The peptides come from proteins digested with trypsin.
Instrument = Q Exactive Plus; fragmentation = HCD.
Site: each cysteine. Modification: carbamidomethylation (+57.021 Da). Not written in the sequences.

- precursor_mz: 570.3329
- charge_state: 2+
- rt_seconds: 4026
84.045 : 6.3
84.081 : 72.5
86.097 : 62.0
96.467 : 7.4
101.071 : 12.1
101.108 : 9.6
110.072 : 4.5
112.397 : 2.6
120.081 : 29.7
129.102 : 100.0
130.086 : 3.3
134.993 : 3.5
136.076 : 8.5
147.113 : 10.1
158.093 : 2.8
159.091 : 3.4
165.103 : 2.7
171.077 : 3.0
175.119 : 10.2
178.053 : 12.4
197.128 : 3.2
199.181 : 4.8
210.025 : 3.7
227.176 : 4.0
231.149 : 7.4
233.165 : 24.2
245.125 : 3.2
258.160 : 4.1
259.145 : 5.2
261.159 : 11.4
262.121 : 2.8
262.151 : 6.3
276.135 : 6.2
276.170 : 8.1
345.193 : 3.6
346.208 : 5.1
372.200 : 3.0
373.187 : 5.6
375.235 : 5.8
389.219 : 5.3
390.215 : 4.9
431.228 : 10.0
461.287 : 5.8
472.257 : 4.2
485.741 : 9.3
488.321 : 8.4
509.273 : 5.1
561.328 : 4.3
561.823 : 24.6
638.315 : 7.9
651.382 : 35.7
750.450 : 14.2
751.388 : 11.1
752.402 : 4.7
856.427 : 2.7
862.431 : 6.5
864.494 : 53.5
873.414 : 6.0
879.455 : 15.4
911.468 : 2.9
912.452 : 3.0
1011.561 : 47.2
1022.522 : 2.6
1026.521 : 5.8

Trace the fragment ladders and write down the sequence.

The precursor, m/z 570.3329 with charge state 2+, has neutral mass 1138.651 Da.

y series (read from the C-terminus; start 19.018, water plus a proton):
y1 175.119: +156.101 = R
y2 262.151: +87.032 = S
y3 375.235: +113.084 = L/I
y4 488.321: +113.086 = L/I
y5 651.382: +163.061 = Y
y6 750.450: +99.068 = V
y7 864.494: +114.044 = N
y8 1011.561: +147.067 = F
Gap from the last y ion to MH+: 128.10 = K

b series, N-terminal residue first, counted from a proton (1.007):
b2 276.170: +275.163 = a gap, perhaps F + K
b3 390.215: +114.045 = N

The matched sequence, KFNVYLISR, has a theoretical mass of 1138.650 Da. The ladders do not distinguish L from I.

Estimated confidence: 0.99
Explained peaks:
84.08 → K-NH3 immonium
86.10 → L/I immonium
101.11 → a1
120.08 → F immonium
136.08 → Y immonium
158.09 → y1-NH3
175.12 → y1
199.18 → int(LI-CO)
227.18 → int(LI)
245.13 → y2-NH3
258.16 → b2-H2O
259.15 → b2-NH3
262.12 → int(FN)
262.15 → y2
276.17 → b2
372.20 → b3-H2O
373.19 → b3-NH3
375.24 → y3
390.22 → b3
472.26 → b4-NH3
488.32 → y4
561.33 → parent-H2O 2+
561.82 → parent-NH3 2+
651.38 → y5
750.45 → y6
864.49 → y7
1011.56 → y8